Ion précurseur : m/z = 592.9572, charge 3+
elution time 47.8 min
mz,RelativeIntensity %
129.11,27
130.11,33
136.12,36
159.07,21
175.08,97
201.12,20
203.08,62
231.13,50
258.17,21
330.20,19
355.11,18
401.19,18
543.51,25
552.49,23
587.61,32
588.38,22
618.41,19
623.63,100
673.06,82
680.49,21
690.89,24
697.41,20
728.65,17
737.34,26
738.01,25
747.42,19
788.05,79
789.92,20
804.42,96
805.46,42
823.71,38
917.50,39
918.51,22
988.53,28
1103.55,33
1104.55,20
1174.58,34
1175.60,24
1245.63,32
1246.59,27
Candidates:
#1 KGSSGNASEVSVACLT(-h2o)ER (prob. 20%)
#2 KGSSGNASEVSVACLTE(-h2o)R (prob. 15%)
The doubt is over which residue is modified.
Precursor neutral mass: 1775.850 Da
Identified fragments for the leading candidate: y12^2+ = 623.63, y1 = 175.08, b10 = 917.50, b13 = 1174.58, b12 = 1103.55, b16^2+ = 737.34, b12-18^2+ = 543.51, b12^2+ = 552.49, b10 isotope = 918.51, b12 isotope = 1104.55

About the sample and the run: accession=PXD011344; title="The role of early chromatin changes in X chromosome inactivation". This one is from Mus musculus. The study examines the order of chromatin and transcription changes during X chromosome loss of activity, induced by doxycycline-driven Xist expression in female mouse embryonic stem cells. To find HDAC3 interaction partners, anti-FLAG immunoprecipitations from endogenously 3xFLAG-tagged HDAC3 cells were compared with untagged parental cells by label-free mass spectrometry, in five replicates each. Sample details: strain: TX1072 female embryonic stem cell line or derived clone; material: embryonic stem cell nuclear extract; extract: anti-FLAG immunoprecipitation, on-bead digest. Proteolytic enzyme: trypsin. Tandem mass spectra were obtained on Orbitrap Fusion by means of HCD fragmentation. Fragment m/z values are accurate only to about 0.5.